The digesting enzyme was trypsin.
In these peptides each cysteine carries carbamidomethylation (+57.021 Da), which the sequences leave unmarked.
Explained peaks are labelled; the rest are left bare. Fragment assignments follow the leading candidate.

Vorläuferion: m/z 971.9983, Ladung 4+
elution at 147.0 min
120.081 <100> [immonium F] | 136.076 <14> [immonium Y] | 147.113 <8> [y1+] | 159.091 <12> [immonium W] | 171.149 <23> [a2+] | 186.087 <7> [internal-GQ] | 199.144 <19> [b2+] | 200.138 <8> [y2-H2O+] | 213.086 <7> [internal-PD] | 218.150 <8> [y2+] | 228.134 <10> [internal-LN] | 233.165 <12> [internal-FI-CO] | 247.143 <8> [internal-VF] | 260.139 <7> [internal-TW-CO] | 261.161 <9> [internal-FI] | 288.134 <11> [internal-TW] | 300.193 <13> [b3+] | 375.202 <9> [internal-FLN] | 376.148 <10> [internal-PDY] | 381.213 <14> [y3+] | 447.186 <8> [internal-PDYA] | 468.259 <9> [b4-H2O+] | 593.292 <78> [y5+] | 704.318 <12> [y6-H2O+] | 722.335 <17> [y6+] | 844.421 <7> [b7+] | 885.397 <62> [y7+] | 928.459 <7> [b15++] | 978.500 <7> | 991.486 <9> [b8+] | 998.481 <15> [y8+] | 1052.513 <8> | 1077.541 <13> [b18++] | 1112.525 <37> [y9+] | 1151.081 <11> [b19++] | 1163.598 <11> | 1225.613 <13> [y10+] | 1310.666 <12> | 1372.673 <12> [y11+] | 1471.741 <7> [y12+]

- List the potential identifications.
  VVTWTEQFPYAHPLWLGQFIVFLNIYEPDYAK
Certainty: firm, 99%

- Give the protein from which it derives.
  Cytochrome P450 4B1 (Cyp4b1, Q64462), residues 70 to 101.

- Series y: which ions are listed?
  y1, y2, y3, y5, y6, y7, y8, y9, y10, y11 and y12.